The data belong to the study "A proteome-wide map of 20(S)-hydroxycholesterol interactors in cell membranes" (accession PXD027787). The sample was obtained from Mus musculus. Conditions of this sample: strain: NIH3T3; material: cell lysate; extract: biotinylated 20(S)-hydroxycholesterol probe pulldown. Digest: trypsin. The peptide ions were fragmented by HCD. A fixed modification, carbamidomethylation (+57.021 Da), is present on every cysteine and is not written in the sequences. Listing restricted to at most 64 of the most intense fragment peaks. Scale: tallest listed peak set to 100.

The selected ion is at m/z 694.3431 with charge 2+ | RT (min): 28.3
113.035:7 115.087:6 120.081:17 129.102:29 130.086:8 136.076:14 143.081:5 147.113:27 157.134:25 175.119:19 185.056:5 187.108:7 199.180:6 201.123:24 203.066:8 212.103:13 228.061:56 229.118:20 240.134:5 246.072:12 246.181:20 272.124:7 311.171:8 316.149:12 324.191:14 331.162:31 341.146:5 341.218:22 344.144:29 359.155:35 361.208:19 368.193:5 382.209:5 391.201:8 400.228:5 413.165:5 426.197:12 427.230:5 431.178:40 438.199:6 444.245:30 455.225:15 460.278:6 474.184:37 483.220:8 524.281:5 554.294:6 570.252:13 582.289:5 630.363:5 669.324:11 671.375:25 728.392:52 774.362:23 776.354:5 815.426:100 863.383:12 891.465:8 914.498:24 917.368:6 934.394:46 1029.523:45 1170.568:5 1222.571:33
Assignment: [Carbamyl]-SDIDVSGPNVDVK (fairly high)
Formula: C57H94N16O24
Theoretical neutral mass: 1386.6627 Da
Intensity explained: 58%
Bonds covered: 10 of 12
Taxon: Mus musculus
Precursor neutral mass: 1386.672 Da
Assigned peaks:
113.035 7 unassigned
115.087 6 unassigned
120.081 17 unassigned
129.102 29 y1-H2O
130.086 8 y1-NH3
136.076 14 unassigned
143.081 5 unassigned
147.113 27 y1
157.134 25 unassigned
175.119 19 unassigned
185.056 5 unassigned
187.108 7 int. VS
199.180 6 unassigned
201.123 24 int. DI-CO
203.066 8 unassigned
212.103 13 int. PN
228.061 56 b2-H2O
229.118 20 int. DI
240.134 5 unassigned
246.072 12 b2
246.181 20 y2
272.124 7 unassigned
311.171 8 int. PNV
316.149 12 unassigned
324.191 14 unassigned
331.162 31 a3
341.146 5 b3-H2O
341.218 22 unassigned
344.144 29 int. DID
359.155 35 b3
361.208 19 y3
368.193 5 int. GPNV
382.209 5 unassigned
391.201 8 unassigned
400.228 5 unassigned
413.165 5 unassigned
426.197 12 int. PNVD
427.230 5 unassigned
431.178 40 unassigned
438.199 6 unassigned
444.245 30 unassigned
455.225 15 unassigned
460.278 6 y4
474.184 37 b4
483.220 8 unassigned
524.281 5 unassigned
554.294 6 unassigned
570.252 13 unassigned
582.289 5 unassigned
630.363 5 unassigned
669.324 11 unassigned
671.375 25 y6
728.392 52 y7
774.362 23 unassigned
776.354 5 unassigned
815.426 100 y8
863.383 12 unassigned
891.465 8 unassigned
914.498 24 y9
917.368 6 unassigned
934.394 46 unassigned
1029.523 45 y10
1170.568 5 unassigned
1222.571 33 unassigned